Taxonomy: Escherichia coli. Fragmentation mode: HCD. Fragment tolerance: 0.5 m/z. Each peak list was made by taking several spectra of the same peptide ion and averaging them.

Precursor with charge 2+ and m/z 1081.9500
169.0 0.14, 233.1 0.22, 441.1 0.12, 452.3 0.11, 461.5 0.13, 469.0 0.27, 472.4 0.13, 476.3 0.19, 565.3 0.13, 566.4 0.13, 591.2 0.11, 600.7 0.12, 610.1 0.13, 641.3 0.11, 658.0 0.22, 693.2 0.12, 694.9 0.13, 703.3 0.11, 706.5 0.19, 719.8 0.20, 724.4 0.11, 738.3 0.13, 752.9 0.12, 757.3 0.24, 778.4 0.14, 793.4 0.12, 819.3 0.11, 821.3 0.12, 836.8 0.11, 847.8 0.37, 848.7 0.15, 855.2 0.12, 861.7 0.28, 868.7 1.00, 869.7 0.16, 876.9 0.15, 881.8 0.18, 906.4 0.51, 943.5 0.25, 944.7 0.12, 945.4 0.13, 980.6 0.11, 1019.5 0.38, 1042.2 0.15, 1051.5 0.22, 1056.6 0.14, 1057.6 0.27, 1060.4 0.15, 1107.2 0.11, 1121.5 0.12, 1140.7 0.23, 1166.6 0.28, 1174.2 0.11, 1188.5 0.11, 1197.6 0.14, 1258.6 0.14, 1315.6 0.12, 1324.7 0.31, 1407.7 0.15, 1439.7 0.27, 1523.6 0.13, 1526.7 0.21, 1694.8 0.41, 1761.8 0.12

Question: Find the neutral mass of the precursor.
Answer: Using (m/z − 1.00728) × 2, the mass is 2161.885 Da.

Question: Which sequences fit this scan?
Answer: SC[+45.9877]MTPASDGTFISIDDEEAK (99%)

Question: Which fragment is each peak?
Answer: 441.1 = a4, 469.0 = b4, 476.3 = y4, 591.2 = y5, 819.3 = y7, 821.3 = b8-H2O, 847.8 = y16++, 906.4 = y8, 1019.5 = y9, 1166.6 = y10, 1324.7 = y12, 1439.7 = y13, 1526.7 = y14, 1694.8 = y16

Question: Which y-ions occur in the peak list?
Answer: y4, y5, y7, y8, y9, y10, y12, y13, y14 and y16.

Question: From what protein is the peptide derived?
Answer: NADH-quinone oxidoreductase subunit G (nuoG, P33602), residues 66 to 85.